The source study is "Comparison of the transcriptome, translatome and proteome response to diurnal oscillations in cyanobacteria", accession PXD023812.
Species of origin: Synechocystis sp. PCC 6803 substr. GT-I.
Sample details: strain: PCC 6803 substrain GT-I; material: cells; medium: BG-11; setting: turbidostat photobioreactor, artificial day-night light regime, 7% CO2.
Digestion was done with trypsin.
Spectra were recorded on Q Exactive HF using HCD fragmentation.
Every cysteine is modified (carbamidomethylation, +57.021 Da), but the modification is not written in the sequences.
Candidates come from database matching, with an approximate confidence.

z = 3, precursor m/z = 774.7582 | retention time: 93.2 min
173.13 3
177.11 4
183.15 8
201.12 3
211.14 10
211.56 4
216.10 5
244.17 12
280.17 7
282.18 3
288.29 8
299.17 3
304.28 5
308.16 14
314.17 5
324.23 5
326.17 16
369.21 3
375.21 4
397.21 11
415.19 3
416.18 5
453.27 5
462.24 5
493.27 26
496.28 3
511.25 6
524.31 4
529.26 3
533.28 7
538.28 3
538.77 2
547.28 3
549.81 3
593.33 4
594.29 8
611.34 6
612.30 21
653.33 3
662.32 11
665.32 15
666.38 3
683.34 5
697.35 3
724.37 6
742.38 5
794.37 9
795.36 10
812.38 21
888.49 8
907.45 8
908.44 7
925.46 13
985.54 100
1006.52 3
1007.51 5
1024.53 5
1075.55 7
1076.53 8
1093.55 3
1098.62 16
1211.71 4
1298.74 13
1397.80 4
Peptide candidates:
  [-17.0265]-QTLANTAELVSILPLIEASMPK: confident, 99%
Molecular formula: C104H176N24O33S | Monoisotopic mass: 2321.2552 Da | Error: -1.1 ppm | Share of listed intensity explained: 84% | Backbone bonds with an ion: 17 of 21 | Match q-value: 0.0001 | From protein: Slr1557 protein (slr1557, P74588) | Position in protein: 260-281 | Order not fixed by the main ion series: Q1-L3, P21-K22
Peak identities: 985.54 = y_9+; 493.27 = y_9++; 612.30 = b_6+; 812.38 = b_8+; 326.17 = b_3+; 1098.62 = y_10+; 665.32 = b_7-H2O+; 308.16 = b_3-H2O+; 1298.74 = y_12+; 925.46 = b_9+; 244.17 = y_2+; 397.21 = b_4+; 662.32 = y_6+; 795.36 = b_8-NH3+; 211.14 = LP internal; 794.37 = b_8-H2O+; 183.15 = LP-CO internal; 594.29 = b_6-H2O+; 907.45 = b_9-H2O+; 888.49 = y_8+; 908.44 = b_9-NH3+; 533.28 = y_5+; 511.25 = b_5+; 611.34 = PLIEAS internal; 683.34 = b_7+; 324.23 = ILP internal; 1024.53 = b_10+; 314.17 = AEL internal; 453.27 = PLIE internal; 1007.51 = b_10-NH3+; 416.18 = NTAE internal; 216.10 = NT internal; 462.24 = y_4+; 1211.71 = y_11+; 1397.80 = y_13+; 524.31 = PLIEA internal; 375.21 = y_3+; 173.13 = SI-CO internal; 549.81 = y_10++; 1093.55 = b_11-H2O+; 201.12 = SI internal; 1006.52 = b_10-H2O+; 369.21 = a_4+; 299.17 = LAN internal